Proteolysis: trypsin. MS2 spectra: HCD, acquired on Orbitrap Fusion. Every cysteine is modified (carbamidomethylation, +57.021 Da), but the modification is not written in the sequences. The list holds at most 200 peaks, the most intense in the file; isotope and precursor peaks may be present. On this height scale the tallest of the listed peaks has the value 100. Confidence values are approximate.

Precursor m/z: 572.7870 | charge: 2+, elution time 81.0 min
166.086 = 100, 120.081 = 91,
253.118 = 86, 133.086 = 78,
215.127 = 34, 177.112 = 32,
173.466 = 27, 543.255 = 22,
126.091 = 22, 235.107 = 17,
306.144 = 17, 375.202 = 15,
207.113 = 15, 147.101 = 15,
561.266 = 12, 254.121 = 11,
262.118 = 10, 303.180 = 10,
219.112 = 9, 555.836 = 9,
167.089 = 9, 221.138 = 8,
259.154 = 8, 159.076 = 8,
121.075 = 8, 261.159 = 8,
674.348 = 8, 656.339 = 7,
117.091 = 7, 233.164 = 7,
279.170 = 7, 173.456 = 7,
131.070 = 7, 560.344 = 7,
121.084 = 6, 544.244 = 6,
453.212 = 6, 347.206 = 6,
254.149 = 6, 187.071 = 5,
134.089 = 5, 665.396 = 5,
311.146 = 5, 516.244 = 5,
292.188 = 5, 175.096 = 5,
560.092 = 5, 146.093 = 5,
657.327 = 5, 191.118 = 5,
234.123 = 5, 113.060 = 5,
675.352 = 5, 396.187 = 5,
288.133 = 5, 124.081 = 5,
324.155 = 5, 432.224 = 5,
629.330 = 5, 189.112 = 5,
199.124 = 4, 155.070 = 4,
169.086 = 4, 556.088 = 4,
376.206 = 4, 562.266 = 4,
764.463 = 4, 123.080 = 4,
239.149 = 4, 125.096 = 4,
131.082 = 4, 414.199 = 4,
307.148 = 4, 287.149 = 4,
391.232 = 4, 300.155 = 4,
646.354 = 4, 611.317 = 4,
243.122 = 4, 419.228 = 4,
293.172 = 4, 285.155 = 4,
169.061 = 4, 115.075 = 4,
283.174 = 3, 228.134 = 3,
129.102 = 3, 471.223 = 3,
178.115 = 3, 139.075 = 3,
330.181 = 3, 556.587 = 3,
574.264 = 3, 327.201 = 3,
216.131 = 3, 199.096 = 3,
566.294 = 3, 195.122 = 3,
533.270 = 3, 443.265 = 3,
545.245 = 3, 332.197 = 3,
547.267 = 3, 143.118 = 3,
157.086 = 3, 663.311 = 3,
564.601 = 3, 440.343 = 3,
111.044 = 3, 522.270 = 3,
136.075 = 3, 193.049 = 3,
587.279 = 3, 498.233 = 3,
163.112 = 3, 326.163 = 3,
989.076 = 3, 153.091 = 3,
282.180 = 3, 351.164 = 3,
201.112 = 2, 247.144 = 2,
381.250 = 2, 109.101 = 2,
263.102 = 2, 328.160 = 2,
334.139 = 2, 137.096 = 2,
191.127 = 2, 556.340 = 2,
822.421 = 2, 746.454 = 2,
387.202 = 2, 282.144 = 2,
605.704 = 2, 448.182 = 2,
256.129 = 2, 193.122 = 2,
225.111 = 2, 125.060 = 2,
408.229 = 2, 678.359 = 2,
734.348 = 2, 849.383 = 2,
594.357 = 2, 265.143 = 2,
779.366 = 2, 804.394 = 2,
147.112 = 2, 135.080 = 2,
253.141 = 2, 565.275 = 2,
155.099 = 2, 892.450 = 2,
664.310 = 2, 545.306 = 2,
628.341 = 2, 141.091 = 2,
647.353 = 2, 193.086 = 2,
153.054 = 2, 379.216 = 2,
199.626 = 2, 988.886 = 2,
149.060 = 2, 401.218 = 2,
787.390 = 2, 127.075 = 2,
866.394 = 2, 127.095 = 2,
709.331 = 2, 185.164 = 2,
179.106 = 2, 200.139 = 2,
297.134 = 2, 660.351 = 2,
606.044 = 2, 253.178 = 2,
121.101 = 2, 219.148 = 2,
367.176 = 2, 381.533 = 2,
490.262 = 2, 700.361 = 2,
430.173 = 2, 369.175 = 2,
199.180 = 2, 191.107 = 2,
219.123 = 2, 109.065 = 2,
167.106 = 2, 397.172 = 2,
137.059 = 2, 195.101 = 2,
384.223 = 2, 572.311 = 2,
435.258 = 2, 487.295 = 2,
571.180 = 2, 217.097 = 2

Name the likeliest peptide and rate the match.
EGINFIFASF - near certain

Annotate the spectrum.
120.08 imm F | 121.08 imm F isotope | 159.08 a2+ | 166.09 y1+ | 167.09 y1+ isotope | 169.06 b2-H2O+ | 187.07 b2+ | 191.12 int(FA-CO) | 200.14 int(IN-CO) | 219.11 int(FA) | 228.13 int(IN) | 233.16 int(FI-CO) | 234.12 int(NF-CO) | 235.11 y2-H2O+ | 253.12 y2+ | 254.12 y2+ isotope | 261.16 int(FI) | 262.12 int(NF) | 282.14 b3-H2O+ | 285.16 int(GIN) | 300.16 b3+ | 306.14 y3-H2O+ | 307.15 y3-H2O+ isotope | 324.16 y3+ | 332.20 int(IFA) | 375.20 int(INF) | 376.21 int(INF) isotope | 396.19 b4-H2O+ | 397.17 b4-NH3+ | 408.23 int(FIF) | 414.20 b4+ | 419.23 int(IFAS) | 432.22 int(GINF) | 453.21 y4-H2O+ | 471.22 y4+ | 522.27 int(NFIF) | 533.27 a5+ | 543.26 b5-H2O+ | 544.24 b5-NH3+ | 545.25 b5-NH3+ isotope | 561.27 b5+ | 562.27 b5+ isotope | 566.29 y5-H2O+ | 646.35 a6+ | 647.35 a6+ isotope | 656.34 b6-H2O+ | 657.33 b6-NH3+ | 674.35 b6+ | 675.35 b6+ isotope | 804.39 b7-NH3+ | 892.45 b8+

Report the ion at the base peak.
Peak at m/z 166.086, assigned y1+: the last residue (F), charge 1+.